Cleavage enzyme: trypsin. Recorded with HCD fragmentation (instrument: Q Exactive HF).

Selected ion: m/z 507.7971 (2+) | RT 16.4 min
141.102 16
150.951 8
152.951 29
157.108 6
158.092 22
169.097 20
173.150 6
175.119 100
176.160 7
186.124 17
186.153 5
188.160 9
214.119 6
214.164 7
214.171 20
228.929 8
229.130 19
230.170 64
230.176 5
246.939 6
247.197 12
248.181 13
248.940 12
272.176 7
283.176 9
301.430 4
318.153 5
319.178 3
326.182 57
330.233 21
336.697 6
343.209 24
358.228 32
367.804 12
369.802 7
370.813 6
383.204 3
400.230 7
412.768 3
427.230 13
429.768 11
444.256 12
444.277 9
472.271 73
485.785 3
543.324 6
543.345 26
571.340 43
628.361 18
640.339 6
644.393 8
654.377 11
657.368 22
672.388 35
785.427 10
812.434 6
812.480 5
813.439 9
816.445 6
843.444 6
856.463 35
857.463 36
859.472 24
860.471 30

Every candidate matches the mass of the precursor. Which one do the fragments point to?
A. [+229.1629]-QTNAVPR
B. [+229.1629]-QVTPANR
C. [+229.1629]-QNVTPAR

The answer is C, [+229.1629]-QNVTPAR. Count of matched b and y ions: 4 for A, 4 for B and 9 for C.

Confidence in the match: 98%
Fragment matches: 141.102 internal PA-CO; 157.108 y1-H2O; 158.092 y1-NH3; 169.097 internal PA; 175.119 y1; 214.119 y4-NH3++; 229.130 y2-NH3; 230.170 intact tag; 326.182 y3-NH3; 330.233 a1; 343.209 y3; 358.228 b1; 427.230 y4-NH3; 444.256 y4; 444.277 a2; 472.271 b2; 543.324 y5; 543.345 a3; 571.340 b3; 640.339 y6-NH3; 644.393 a4; 654.377 b4-H2O; 657.368 y6; 672.388 b4